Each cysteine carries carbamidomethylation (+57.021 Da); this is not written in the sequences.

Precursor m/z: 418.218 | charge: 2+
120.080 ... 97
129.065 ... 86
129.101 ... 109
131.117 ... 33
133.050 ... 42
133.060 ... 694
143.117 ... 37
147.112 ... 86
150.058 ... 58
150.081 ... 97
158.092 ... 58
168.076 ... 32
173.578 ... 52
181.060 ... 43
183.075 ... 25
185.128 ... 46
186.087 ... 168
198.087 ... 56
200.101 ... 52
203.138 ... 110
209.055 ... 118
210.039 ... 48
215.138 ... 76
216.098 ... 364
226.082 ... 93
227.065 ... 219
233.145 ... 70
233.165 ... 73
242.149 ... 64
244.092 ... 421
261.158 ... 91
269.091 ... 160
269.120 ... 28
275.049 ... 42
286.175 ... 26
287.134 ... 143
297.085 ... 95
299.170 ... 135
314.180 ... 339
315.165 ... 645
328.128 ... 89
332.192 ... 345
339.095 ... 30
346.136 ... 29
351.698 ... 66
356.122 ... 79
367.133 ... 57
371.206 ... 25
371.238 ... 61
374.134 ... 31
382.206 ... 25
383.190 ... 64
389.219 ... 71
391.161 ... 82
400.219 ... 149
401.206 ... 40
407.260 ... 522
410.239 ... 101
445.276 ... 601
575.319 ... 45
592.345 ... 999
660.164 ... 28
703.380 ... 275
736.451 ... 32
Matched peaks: 120.080 [Imm-F]; 129.101 [y1-H2O]; 147.112 [y1]; 158.092 [int QG-CO]; 186.087 [int QG]; 216.098 [a2]; 226.082 [b2-H2O]; 227.065 [b2-NH3]; 233.165 [int FL-CO]; 242.149 [int LQ]; 244.092 [b2]; 261.158 [int FL]; 299.170 [int LQG]; 314.180 [y3-H2O]; 315.165 [y3-NH3]; 332.192 [y3]; 374.134 [b3-NH3]; 389.219 [int QFL]; 391.161 [b3]; 445.276 [y4]; 575.319 [y5-NH3]; 592.345 [y5]; 703.380 [y6-NH3]
Best hit: DQFLQGK [highly likely, 90%]
Modifications: none
Formula: C37H58N10O12
Calculated monoisotopic mass: 834.4236 Da
Explained intensity: 60%
Residues the ladder does not order: D1-Q2, Q5-G6

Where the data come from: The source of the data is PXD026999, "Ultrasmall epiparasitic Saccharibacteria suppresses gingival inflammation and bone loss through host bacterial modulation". Sample origin: Schaalia odontolytica. The study asks how association with the ultrasmall epibiont Saccharibacteria (TM7) changes its host bacterium Schaalia odontolytica XH001 and its ability to induce periodontal inflammation. Cell wall proteomes of XH001 cultures with and without the TM7 epibiont (5 biological replicates each) were compared by nanoLC-MS/MS. The sample: material: cell wall; medium: brain heart infusion (BHI) broth; time: 24 h growth; extract: mutanolysin-released cell wall proteins. enzyme=trypsin. Instrument = Orbitrap Fusion.